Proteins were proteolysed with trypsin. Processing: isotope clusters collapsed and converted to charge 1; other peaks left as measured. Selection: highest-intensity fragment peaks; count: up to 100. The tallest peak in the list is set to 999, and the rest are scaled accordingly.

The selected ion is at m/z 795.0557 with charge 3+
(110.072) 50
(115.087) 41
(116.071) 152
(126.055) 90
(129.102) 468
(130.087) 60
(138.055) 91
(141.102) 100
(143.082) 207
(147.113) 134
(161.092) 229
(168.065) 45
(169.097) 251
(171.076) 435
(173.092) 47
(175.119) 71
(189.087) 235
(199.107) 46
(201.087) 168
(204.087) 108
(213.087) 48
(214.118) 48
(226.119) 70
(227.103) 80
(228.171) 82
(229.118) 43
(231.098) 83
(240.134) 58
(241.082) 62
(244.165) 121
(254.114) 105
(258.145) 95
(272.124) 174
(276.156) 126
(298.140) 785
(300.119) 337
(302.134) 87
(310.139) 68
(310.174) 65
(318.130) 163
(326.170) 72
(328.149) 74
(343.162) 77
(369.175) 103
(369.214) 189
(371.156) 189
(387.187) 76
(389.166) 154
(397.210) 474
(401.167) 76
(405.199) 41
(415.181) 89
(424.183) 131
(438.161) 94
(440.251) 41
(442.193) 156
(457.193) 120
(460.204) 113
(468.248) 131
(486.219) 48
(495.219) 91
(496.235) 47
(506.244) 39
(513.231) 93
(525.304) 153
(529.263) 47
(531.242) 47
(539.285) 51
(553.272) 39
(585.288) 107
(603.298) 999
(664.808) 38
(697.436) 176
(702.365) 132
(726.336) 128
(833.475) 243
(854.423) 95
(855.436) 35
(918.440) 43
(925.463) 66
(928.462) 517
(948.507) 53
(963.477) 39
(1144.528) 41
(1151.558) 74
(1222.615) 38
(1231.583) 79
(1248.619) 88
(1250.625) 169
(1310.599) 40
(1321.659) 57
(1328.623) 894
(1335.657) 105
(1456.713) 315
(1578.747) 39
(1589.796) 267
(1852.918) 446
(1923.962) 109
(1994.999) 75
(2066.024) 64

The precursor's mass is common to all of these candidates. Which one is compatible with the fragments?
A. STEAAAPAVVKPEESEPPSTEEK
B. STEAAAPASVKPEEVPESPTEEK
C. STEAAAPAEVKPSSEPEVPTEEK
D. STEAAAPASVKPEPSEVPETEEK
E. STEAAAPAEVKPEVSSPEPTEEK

C; STEAAAPAEVKPSSEPEVPTEEK. The b and y ion matches total 13 for A, 15 for B, 22 for C, 14 for D and 18 for E.

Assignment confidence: 99%
Matched peaks:
115.087: int(AA-CO)
129.102: y1-H2O
130.087: y1-NH3
141.102: int(AP-CO)
143.082: int(AA)
147.113: y1
161.092: a2
169.097: int(AP)
171.076: b2-H2O
173.092: int(EA-CO)
189.087: b2
199.107: int(PT)
201.087: int(EA)
213.087: int(TE-H2O)
214.118: int(AAA)
227.103: int(EP)
228.171: int(VK)
229.118: int(EV)
231.098: int(TE)
240.134: int(AAP)
254.114: int(EAA-H2O)
258.145: y2-H2O
272.124: int(EAA)
276.156: y2
298.140: int(PAE)
300.119: b3-H2O
302.134: int(TEA)
310.139: int(PTE-H2O)
318.130: b3
326.170: int(PEV)
328.149: int(PTE)
343.162: int(EAAA)
369.175: int(APAE)
371.156: b4-H2O
387.187: y3-H2O
389.166: b4
397.210: int(PAEV)
401.167: int(PSSE)
405.199: y3
442.193: b5-H2O
457.193: int(PTEE)
460.204: b5
506.244: y4
513.231: b6-H2O
525.304: int(PAEVK)
529.263: y9 2+
531.242: b6
585.288: y5-H2O
603.298: y5
664.808: y12 2+
702.365: y6
918.440: y17-NH3 2+
928.462: y8
1144.528: y10
1222.615: b13-NH3
1231.583: y11
1310.599: y12-H2O
1328.623: y12
1456.713: y13
1852.918: y17
1923.962: y18
1994.999: y19
2066.024: y20